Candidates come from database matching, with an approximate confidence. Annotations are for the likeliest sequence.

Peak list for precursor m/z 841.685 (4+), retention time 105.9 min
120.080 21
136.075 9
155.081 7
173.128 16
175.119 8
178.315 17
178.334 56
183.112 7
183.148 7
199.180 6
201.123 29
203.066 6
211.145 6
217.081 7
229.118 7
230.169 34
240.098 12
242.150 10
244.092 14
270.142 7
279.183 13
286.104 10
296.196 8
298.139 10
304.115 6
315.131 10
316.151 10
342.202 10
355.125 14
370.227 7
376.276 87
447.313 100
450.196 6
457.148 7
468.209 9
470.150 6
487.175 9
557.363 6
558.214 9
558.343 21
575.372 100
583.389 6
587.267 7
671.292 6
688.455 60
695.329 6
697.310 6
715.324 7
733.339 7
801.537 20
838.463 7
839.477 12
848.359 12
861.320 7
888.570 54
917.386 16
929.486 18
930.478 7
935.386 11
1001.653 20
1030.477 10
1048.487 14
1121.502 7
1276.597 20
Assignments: y1 +K(+229.16) 376.276 | y2 +A 447.313 | y3 +Q 575.372 | y4 +L 688.455 | y5 +L 801.537 | y6 +S 888.570 | y7 +L 1001.653 | b2 +LS 201.123 | b3 +D 316.151 | b8 733.339 | b9 +D 848.359 | b10 +S 935.386 | b11 +L 1048.487 | b13 +LD 1276.597 | y3-H2O 557.363 | y3-NH3 558.343 | b2-H2O 183.112 | b3-H2O 298.139 | b6-H2O 587.267 | b8-H2O 715.324 | b10-H2O 917.386 | b11-H2O 1030.477 | a2 173.128 | int. SD 203.066 | int. SE 217.081 | int. LD 229.118 | int. LQ 242.150 | int. DQ 244.092 | int. DST-H2O 286.104 | int. DST 304.115 | int. ADQ 315.131 | int. LLD 342.202 | int. DQQD 487.175 | tag ion 230.169
Proposed sequence: LSDSTTGADSLLDISSEADQQDLLSLLQAK(+229.16)
Conf.: probable, 90%
Chemical formula: C139[13C]4H240N35[15N]O56
Calculated mass: 3362.7143 Da
Explained intensity: 71%
Bonds covered: 14 of 29
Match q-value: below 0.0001
Organism: Homo sapiens
Neutral mass: 3362.711 Da
Residues whose order the peaks leave open: L1-S2, S4-A8, L12-D13, I14-L23

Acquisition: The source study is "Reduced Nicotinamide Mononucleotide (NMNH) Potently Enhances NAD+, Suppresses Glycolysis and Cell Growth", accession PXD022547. Organism of origin: Homo sapiens. Sample details: material: cultured cells. Peptides were produced with trypsin as the protease. Peptides were fragmented with HCD and the spectra were recorded on Orbitrap Fusion Lumos.